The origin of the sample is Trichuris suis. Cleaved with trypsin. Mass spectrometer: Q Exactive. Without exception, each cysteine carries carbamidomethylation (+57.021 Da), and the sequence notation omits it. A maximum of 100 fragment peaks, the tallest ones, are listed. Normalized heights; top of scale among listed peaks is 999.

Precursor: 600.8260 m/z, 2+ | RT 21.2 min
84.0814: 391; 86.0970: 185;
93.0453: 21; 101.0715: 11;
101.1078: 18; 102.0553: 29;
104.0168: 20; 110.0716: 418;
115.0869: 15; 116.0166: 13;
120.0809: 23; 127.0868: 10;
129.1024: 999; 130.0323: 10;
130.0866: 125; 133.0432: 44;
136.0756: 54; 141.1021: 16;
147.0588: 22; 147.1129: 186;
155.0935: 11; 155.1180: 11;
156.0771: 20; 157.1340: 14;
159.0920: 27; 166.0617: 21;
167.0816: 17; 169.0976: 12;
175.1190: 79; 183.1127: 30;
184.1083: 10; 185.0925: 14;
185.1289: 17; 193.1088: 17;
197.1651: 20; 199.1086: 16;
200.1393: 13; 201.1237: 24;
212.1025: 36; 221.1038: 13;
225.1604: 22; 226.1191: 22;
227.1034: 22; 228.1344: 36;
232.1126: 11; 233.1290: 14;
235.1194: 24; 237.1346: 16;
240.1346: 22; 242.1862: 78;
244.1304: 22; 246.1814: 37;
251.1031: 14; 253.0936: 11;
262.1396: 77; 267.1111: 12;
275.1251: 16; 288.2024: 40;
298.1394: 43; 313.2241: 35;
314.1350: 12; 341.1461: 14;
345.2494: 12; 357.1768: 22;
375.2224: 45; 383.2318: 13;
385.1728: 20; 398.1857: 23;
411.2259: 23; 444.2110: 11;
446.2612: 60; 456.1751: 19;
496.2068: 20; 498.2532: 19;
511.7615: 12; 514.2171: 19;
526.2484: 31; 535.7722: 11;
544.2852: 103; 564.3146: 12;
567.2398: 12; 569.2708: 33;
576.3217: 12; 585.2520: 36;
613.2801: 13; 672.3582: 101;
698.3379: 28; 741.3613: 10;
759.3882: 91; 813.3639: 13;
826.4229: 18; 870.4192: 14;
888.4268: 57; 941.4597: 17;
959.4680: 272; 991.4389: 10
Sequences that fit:
#1 LKAESPEAIDK 0.99
Chemical formula: C52H89N13O19
Error: -1.9 ppm
Bond coverage: 9 of 10
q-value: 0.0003
Residues the ladder does not order: P6-E7
Marked peaks: y1-H2O at 129.10, immonium K-NH3 at 84.08, y9 at 959.47, y1 at 147.11, immonium L/I at 86.10, y1-NH3 at 130.09, y10^2+ at 544.29, y6 at 672.36, y7 at 759.39, b2 at 242.19, y2 at 262.14, y4 at 446.26, y8 at 888.43, y3 at 375.22, internal-PEA at 298.14, b3 at 313.22, internal-PEAID at 526.25, immonium E at 102.06, internal-PEAI at 411.23, b2-NH3 at 225.16, y2-H2O at 244.13, internal-AESP at 385.17, immonium K at 101.11, b8 at 826.42, y9-H2O at 941.46, y8-H2O at 870.42, internal-ESP at 314.14, y10-NH3^2+ at 535.77